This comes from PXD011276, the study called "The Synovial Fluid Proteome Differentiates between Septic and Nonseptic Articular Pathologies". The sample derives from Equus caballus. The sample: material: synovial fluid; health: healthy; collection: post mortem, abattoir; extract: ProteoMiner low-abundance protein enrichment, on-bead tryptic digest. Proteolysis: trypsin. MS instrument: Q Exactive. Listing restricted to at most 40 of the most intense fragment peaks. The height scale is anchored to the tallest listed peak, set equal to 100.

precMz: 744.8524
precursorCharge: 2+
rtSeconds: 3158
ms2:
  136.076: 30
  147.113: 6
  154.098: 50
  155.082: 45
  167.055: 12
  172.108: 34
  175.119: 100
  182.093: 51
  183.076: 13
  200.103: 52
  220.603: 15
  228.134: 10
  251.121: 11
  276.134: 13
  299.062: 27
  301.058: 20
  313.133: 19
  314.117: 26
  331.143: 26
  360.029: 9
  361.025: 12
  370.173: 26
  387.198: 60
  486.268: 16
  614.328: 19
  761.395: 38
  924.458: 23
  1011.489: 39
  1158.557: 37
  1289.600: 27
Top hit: QAMFSYFQVPDR - 99%
Modified residues: none; Calculated monoisotopic mass: 1487.6867 Da; Precursor mass error: +2.4 ppm; Share of listed intensity explained: 76%; From protein: N-acetyl-D-glucosamine kinase (NAGK, A0A3Q2HGK0); Taxon: Equus caballus
Assigned peaks:
| m/z | ion |
|---|---|
| 175.119 | y(1) |
| 387.198 | y(3) |
| 486.268 | y(4) |
| 614.328 | y(5) |
| 761.395 | y(6) |
| 924.458 | y(7) |
| 1011.489 | y(8) |
| 1158.557 | y(9) |
| 1289.600 | y(10) |
| 200.103 | b(2) |
| 331.143 | b(3) |
| 370.173 | y(3)-17 |
| 182.093 | b(2)-18 |
| 183.076 | b(2)-17 |
| 313.133 | b(3)-18 |
| 314.117 | b(3)-17 |
| 172.108 | a(2) |
| 228.134 | QV internal |
| 276.134 | FQ internal |
| 136.076 | imm. Y |